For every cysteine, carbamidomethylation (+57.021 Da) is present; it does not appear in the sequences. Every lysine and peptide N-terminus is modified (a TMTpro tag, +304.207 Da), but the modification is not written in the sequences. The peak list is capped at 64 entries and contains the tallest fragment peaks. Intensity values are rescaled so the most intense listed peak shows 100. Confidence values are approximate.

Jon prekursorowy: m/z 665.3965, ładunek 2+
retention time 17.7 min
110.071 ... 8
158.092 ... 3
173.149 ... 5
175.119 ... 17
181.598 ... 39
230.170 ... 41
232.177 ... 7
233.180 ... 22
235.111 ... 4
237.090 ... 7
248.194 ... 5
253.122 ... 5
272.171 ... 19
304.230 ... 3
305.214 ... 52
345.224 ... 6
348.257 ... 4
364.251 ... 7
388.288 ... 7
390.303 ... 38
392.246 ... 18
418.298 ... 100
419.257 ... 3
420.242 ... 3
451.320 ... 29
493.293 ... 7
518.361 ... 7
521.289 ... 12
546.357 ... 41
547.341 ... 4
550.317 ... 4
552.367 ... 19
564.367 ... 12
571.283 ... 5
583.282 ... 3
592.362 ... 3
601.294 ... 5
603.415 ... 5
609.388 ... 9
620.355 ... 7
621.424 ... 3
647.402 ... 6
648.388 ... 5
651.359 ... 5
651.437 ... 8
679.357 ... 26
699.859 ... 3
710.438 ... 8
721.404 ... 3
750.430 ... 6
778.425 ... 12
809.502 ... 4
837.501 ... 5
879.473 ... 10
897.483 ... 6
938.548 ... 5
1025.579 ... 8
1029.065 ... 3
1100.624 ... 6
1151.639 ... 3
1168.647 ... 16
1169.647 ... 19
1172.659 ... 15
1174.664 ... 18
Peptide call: SEVTGTK [70%]; or STGEVTK [30%]
The fragments do not clearly separate these candidates.
Precursor neutral mass: 1328.778 Da
Fragment ions, assuming the first: tag ion 305.214; y1+ 451.320; y2+ 552.367; b1+ 392.246; b2+ 521.289; b5+ 778.425; b6+ 879.473; y3+ 609.388; y4+ 710.438; a2+ 493.293; b3+ 620.355; a1+ 364.251; a5+ 750.430; y6+ 938.548; y5+ 809.502; b4+ 721.404; a3+ 592.362

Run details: Sample: Mus musculus. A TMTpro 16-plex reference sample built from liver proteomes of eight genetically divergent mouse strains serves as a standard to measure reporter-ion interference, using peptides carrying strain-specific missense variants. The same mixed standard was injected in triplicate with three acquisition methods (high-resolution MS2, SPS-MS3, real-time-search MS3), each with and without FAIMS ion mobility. The sample: material: liver; mixed channels: liver from 8 mouse strains (129S1/SvImJ, A/J, C57BL/6J, CAST/EiJ, NOD/ShiLtJ, NZO/HlLtJ, PWK/PhJ, WSB/EiJ). Digestion of the proteins employed trypsin. Precursors were fragmented using HCD; instrument: Orbitrap Eclipse.